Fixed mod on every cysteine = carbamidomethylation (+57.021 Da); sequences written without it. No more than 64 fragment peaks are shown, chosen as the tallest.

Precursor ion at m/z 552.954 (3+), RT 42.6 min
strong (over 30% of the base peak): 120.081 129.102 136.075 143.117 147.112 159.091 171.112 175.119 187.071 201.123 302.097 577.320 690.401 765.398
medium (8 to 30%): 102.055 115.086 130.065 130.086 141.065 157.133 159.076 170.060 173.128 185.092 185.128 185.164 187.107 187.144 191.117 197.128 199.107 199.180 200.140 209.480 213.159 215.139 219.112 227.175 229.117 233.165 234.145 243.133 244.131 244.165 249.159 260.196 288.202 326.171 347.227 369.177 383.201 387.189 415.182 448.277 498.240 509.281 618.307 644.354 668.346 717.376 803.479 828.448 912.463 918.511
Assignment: GISPTAAFFPAVHEGR (fairly high)
Modified residues: none
Cleavages seen: 6 of 15
Neutral mass: 1655.840 Da
Residues whose order the peaks leave open: G1-I2, S3-F8, A11-V12, H13-G15
Marked peaks:
175.119  y1
498.240  y4
668.346  y6
765.398  y7
383.201  y7^2
912.463  y8
171.112  b2
143.117  a2
244.131  int TAA
102.055  immonium E
120.081  immonium F

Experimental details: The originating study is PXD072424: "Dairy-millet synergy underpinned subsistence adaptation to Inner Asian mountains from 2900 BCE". The digestion used trypsin. Instrument | Q Exactive HF.